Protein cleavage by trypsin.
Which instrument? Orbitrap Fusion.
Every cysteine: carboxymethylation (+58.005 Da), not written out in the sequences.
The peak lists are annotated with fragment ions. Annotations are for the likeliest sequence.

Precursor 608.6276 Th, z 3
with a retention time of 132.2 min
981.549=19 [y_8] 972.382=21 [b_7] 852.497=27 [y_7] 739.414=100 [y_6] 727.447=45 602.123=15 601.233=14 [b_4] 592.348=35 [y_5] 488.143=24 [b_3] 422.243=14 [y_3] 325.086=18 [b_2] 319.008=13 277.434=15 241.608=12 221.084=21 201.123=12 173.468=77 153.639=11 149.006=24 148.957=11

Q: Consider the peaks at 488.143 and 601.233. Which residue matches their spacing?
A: Gap of 113.090 observed, consistent with residue mass 113.084 for leucine or isoleucine (L/I).

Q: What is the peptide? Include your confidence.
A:
#1 YCYLQNEIFGLFQK - confident, 99%

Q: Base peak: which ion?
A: The peak at m/z 739.414 is the ion y_6, which here means the last 6 residues (FGLFQK), charge 1+.

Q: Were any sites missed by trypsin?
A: No missed sites.

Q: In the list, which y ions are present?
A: y3, y5, y6, y7 and y8.

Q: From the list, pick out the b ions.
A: b2, b3, b4 and b7.